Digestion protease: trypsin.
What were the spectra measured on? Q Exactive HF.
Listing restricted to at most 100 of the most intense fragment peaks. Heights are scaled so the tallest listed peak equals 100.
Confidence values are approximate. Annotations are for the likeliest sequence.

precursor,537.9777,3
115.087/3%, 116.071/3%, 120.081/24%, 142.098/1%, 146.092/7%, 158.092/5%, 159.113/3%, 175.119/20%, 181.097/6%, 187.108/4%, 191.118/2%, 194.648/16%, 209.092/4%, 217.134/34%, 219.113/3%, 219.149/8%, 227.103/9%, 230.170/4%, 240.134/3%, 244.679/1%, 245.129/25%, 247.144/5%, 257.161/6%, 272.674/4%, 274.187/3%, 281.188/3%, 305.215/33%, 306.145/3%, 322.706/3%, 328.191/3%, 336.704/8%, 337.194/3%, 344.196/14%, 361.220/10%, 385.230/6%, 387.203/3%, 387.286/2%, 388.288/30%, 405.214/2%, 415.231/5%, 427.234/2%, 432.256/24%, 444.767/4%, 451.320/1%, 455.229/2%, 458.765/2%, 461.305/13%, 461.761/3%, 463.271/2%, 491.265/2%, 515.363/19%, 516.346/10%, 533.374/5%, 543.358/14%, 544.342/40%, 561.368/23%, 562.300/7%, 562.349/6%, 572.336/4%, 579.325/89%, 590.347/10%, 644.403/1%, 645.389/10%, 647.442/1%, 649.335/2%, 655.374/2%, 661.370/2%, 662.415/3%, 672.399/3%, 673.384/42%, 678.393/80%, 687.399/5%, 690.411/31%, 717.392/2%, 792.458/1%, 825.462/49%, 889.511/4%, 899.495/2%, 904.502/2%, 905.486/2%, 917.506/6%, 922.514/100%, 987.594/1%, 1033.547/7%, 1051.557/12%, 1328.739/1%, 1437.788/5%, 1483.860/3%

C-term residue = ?
The residue is arginine (R).

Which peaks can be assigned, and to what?
175.119 y1 +R; 274.187 y2 +V; 361.220 y3 +S; 432.256 y4 +A; 579.325 y5 +F; 678.393 y6 +V; 825.462 y7 +F; 922.514 y8 +P; 461.761 y8^2; 1051.557 y9 +E; 1483.860 y10 +K[TMTpro]; 561.368 b2 +QK[TMTpro]; 281.188 b2^2; 690.411 b3 +E; 158.092 y1-17; 257.161 y2-17; 344.196 y3-17; 415.231 y4-17; 562.300 y5-17; 661.370 y6-17; 904.502 y8-18; 905.486 y8-17; 1033.547 y9-18; 543.358 b2-18; 544.342 b2-17; 272.674 b2-17^2; 672.399 b3-18; 673.384 b3-17; 336.704 b3-18^2; 337.194 b3-17^2; 385.230 b4-18^2; 917.506 b5-17; 458.765 b5-18^2; 533.374 a2; 662.415 a3; 159.113 int. SV-28; 187.108 int. SV; 191.118 int. FA-28; 209.092 int. EP-18; 217.134 int. PF-28; 219.113 int. FA; 219.149 int. FV-28; 227.103 int. EP; 245.129 int. PF; 247.144 int. FV; 306.145 int. FAS; 405.214 int. VFAS; 491.265 int. PFVF; 562.349 int. K[TMTpro]E; 649.335 int. PFVFAS; 120.081 imm(F); 305.215 whole tag

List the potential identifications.
QK[TMTpro]EPFVFASVR
Estimated confidence: 99%
Close rivals: none

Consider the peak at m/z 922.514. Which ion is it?
At m/z 922.514: y8, corresponding to the last 8 residues (PFVFASVR), charge 1+.

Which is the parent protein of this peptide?
Neurochondrin (Ncdn, O35095), residues 387 to 397.